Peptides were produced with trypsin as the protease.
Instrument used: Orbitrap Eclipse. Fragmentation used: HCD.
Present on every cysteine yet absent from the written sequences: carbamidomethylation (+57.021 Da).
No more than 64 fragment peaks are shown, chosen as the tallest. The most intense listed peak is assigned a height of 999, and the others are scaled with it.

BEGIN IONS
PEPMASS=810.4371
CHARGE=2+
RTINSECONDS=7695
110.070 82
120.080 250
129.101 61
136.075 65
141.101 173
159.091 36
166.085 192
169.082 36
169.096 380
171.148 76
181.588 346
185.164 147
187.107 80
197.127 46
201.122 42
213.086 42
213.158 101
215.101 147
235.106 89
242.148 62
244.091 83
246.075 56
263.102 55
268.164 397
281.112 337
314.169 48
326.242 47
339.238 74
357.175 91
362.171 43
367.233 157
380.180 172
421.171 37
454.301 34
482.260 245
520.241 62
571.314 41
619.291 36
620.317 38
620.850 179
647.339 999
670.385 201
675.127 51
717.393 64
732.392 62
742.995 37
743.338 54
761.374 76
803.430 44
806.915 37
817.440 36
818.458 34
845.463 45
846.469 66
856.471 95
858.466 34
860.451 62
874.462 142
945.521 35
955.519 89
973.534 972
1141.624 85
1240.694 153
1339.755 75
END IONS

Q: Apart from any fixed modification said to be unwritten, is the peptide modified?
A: No, none.

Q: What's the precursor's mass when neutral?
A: It is 1618.860 Da, since (m/z − 1.00728) × 2 gives that value.

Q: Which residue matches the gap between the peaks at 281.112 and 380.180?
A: For a gap of 99.068, the match is valine (V), with residue mass 99.068.

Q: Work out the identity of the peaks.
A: y1+ = 166.09; y2+ = 281.11; y3+ = 380.18; y6+ = 647.34; y8+ = 803.43; b2+ = 213.16; b3+ = 326.24; b4+ = 454.30; b7+ = 817.44; b8+ = 874.46; b9+ = 973.53; b11+ = 1141.62; b12+ = 1240.69; b13+ = 1339.76; y2-H2O+ = 263.10; y3-H2O+ = 362.17; b9-H2O+ = 955.52; a2+ = 185.16; a8+ = 846.47; int PA-CO = 141.10; int PA = 169.10; int VD-CO = 187.11; int VP = 197.13; int VD = 215.10; int LQ = 242.15; int QD = 244.09; int VPA = 268.16; int VVD = 314.17; int LQD = 357.18; int VPAV = 367.23; int DFTG = 421.17; int PAVVD = 482.26; Imm-F = 120.08

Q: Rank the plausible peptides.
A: VILQDFTGVPAVVDF
Confidence: 99%

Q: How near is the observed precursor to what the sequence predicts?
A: The computed m/z is 810.4376; the error is therefore -0.6 ppm.

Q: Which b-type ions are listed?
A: b2, b3, b4, b7, b8, b9, b11, b12 and b13.

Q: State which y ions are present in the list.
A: y1, y2, y3, y6 and y8.

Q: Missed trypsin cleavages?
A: None.